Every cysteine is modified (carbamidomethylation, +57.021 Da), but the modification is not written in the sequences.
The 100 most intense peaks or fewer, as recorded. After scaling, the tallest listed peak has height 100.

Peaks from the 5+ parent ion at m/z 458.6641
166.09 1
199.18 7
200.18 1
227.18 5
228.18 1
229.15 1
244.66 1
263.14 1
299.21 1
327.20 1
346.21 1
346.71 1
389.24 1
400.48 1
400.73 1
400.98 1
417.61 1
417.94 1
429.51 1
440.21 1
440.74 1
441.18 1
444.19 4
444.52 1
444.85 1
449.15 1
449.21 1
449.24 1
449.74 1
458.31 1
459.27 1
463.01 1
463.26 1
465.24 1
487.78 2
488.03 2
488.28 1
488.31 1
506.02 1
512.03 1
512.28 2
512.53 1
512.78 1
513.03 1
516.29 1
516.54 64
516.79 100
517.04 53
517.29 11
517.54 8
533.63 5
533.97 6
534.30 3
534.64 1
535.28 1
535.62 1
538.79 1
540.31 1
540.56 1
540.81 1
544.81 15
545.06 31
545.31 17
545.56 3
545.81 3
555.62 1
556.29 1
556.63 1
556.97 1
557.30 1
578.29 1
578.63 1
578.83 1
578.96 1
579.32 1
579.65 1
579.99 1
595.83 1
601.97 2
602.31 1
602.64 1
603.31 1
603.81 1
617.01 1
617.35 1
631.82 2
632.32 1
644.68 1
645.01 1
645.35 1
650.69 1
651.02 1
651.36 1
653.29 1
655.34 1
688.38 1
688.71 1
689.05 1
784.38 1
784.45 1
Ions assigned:
- 389.24: y3
- 533.63: y15^3+
- 579.32: y16^3+
- 617.01: y17^3+
- 688.38: y19^3+
- 227.18: b2
- 346.21: b6^2+
- 199.18: a2
- 200.18: a2 isotope
- 228.18: b2 isotope
- 346.71: b6^2+ isotope
- 533.97: y15^3+ isotope
- 534.30: y15^3+ 2nd isotope
- 534.64: y15^3+ 3rd isotope
- 579.65: y16^3+ isotope
- 579.99: y16^3+ 2nd isotope
- 617.35: y17^3+ isotope
- 688.71: y19^3+ isotope
- 689.05: y19^3+ 2nd isotope
Call: IIDVLHPGRANVSKSELAEKL [0.60]
Measured neutral mass: 2288.284 Da

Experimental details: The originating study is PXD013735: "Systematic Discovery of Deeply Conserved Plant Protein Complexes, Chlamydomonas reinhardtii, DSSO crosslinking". The sample was obtained from Chlamydomonas reinhardtii. Conditions of this sample: run type: fraction series; strain: UTEX 90; material: whole-cell native extract; treatment: DSSO crosslinking (0.5 mM, 1 hour); extract: size exclusion chromatography fraction of native extract; fraction: SEC fraction 6. The protein sample was treated with chymotrypsin for digestion. The mass spectrometer used was Orbitrap Fusion Lumos, with CID as the fragmentation method.